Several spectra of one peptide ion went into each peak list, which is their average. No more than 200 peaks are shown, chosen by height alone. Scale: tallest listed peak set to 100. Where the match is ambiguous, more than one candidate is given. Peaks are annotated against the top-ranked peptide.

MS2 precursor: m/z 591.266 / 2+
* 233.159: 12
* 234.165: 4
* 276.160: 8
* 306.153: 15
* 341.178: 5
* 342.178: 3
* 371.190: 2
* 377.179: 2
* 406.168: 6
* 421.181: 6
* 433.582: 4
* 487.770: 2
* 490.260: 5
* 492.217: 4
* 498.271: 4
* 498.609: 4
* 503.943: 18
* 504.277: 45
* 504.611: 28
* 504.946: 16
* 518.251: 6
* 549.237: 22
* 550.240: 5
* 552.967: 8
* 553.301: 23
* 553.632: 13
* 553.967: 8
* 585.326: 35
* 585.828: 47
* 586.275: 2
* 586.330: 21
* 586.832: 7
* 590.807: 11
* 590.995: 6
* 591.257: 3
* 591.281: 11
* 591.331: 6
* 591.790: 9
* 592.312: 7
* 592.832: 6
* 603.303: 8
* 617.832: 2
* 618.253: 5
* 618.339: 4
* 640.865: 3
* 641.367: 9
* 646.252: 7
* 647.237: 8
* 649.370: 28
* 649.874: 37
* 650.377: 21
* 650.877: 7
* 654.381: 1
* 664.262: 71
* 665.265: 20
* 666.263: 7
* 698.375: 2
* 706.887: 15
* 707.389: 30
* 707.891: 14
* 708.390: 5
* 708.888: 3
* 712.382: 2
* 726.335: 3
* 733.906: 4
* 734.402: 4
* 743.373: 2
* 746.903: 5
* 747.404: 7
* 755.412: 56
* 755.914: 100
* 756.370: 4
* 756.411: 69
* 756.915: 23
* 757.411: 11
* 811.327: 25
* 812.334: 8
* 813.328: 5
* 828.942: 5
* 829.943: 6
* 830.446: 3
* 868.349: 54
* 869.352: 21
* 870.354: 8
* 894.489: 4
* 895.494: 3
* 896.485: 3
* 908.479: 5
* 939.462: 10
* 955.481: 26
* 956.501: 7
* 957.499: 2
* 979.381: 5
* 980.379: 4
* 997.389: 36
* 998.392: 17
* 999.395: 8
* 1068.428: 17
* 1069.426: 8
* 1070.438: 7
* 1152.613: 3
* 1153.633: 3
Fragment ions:
mz,ion
664.262,y6
868.349,y8
997.389,y9
811.327,y7
549.237,y5
869.352,y8 iso1
665.265,y6 iso1
1068.428,y10
998.392,y9 iso1
306.153,y2
1069.426,y10 iso1
999.395,y9 iso2
647.237,y6-NH3
870.354,y8 iso2
812.334,y7 iso1
1070.438,y10 iso2
646.252,y6-H2O
666.263,y6 iso2
406.168,y7++
421.181,y3
518.251,b5
813.328,y7 iso2
490.260,a5
979.381,y9-H2O
550.240,y5 iso1
980.379,y9-H2O iso1
492.217,y4
591.257,precursor++
371.190,b4
Ranked matches: {"LAEGFN[+0.9840]GADMR": "99%"}
Mods: deamidation on N6 | Formula: C49H76N14O18S | Backbone bonds with an ion: 9 of 10 | Residues whose order the peaks leave open: M10-R11

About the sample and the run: This one is from Zea mays. Method used for fragmentation: CID.